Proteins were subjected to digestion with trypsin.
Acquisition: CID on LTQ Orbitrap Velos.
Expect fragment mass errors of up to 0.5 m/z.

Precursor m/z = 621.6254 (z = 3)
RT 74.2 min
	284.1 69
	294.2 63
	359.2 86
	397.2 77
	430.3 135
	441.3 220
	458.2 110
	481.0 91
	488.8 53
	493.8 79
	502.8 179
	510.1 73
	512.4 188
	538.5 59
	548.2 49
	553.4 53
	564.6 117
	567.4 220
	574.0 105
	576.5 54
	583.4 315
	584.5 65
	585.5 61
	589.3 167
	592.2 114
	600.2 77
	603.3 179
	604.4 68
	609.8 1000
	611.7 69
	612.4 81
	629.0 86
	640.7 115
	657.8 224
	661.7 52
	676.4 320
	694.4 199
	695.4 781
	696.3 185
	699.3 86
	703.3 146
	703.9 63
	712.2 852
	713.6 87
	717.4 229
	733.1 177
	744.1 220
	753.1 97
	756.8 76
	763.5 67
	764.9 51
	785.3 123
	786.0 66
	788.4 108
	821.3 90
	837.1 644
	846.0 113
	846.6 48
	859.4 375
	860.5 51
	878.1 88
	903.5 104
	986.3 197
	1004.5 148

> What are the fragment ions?
y2 = 294.2 | y3 = 441.3 | y4 = 512.4 | y5 = 583.4 | y7 = 859.4 | y8++ = 481.0 | y9++ = 538.5 | y10++ = 574.0 | y11++ = 609.8 | y14++ = 753.1 | y16++ = 846.0 | b4 = 359.2 | b5 = 458.2 | b6 = 589.3 | b8 = 717.4 | b9 = 788.4 | b10 = 903.5 | b11 = 1004.5 | b11++ = 502.8 | b12++ = 576.5 | b13++ = 640.7 | b14++ = 676.4 | y12-H2O++ = 629.0 | y14-H2O++ = 744.1 | y16-H2O++ = 837.1 | b8-H2O = 699.3 | b11-H2O++ = 493.8 | b12-H2O++ = 567.4 | y7++ or a5 = 430.3 | y13-H2O++ or y6-H2O = 694.4 | b15++ or y6 = 712.2 | y5 13C = 584.5 | y7 13C = 860.5

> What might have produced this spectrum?
ATGEVMGAADTFEAAFFK, probability 99%

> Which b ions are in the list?
b4, b5, b6, b8, b9, b10, b11, b12, b13 and b14.

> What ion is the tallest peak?
m/z 609.8 is assigned as y11++, that is, the last 11 residues (AADTFEAAFFK), charge 2+.

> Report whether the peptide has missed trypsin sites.
Zero missed sites.

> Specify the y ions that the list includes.
y2, y3, y4, y5, y7, y8, y9, y10, y11, y14 and y16.